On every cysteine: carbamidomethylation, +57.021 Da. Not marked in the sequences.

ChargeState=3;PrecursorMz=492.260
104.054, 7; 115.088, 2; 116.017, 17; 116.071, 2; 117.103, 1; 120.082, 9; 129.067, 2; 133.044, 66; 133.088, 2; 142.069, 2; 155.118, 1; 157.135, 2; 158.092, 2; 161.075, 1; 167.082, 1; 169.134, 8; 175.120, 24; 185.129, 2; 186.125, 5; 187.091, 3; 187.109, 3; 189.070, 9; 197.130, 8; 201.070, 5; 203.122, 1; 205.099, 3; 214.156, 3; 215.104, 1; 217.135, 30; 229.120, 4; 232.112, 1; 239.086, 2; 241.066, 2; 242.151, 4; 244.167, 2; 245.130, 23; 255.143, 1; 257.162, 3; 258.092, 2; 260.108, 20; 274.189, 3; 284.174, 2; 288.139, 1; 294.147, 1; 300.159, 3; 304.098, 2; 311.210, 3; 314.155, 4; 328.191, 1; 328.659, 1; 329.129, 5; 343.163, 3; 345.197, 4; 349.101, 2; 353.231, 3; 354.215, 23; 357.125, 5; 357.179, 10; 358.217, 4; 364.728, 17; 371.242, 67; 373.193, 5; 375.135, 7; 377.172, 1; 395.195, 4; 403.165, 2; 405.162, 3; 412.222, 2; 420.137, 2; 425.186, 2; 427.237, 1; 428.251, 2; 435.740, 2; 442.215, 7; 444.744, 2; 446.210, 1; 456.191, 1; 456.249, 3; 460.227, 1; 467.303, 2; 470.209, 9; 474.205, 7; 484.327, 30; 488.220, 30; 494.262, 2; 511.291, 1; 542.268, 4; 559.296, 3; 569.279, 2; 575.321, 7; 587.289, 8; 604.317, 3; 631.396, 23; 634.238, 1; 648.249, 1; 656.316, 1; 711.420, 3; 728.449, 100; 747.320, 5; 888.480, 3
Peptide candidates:
* MGALDVCPFIPVR 0.99
PTMs: only the fixed ones
Calculated mass: 1473.7472 Da
Matched intensity: 81%
Cleavages seen: 11 of 12
Protein match: Formimidoyltransferase-cyclodeaminase (FTCD, O95954)
Organism: Homo sapiens
Measured neutral mass: 1473.758 Da
Order not fixed by the main ion series: M1-G2
Peak annotations:
m/z 104.054: Imm-M
m/z 120.082: Imm-F
m/z 129.067: GA internal
m/z 133.044: Imm-C(cam)
m/z 157.135: AL-CO internal
m/z 158.092: y1-NH3
m/z 161.075: a2
m/z 169.134: PV-CO internal
m/z 175.120: y1
m/z 185.129: AL internal
m/z 186.125: y3²⁺
m/z 187.109: DV-CO internal
m/z 189.070: b2
m/z 197.130: PV internal
m/z 215.104: DV internal
m/z 217.135: PF-CO internal
m/z 229.120: LD internal
m/z 232.112: a3
m/z 242.151: GAL internal
m/z 245.130: PF internal
m/z 257.162: y2-NH3
m/z 258.092: CP internal
m/z 260.108: b3
m/z 274.189: y2
m/z 300.159: ALD internal
m/z 328.191: LDV internal
m/z 345.197: a4
m/z 353.231: y3-H2O
m/z 354.215: y3-NH3
m/z 357.179: GALD internal
m/z 358.217: PFI internal
m/z 364.728: y6²⁺
m/z 371.242: y3
m/z 373.193: b4
m/z 375.135: DVC internal
m/z 405.162: CPF internal
m/z 444.744: y7²⁺
m/z 460.227: a5
m/z 467.303: y4-NH3
m/z 470.209: b5-H2O
m/z 484.327: y4
m/z 488.220: b5
m/z 559.296: a6
m/z 569.279: b6-H2O
m/z 587.289: b6
m/z 631.396: y5
m/z 711.420: y6-NH3
m/z 728.449: y6
m/z 747.320: b7
m/z 888.480: y7

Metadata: The sample was sourced from Homo sapiens. Sample conditions: method: Q Exactive, LC-MS/MS. For digestion, trypsin was used. Precursors were fragmented using HCD.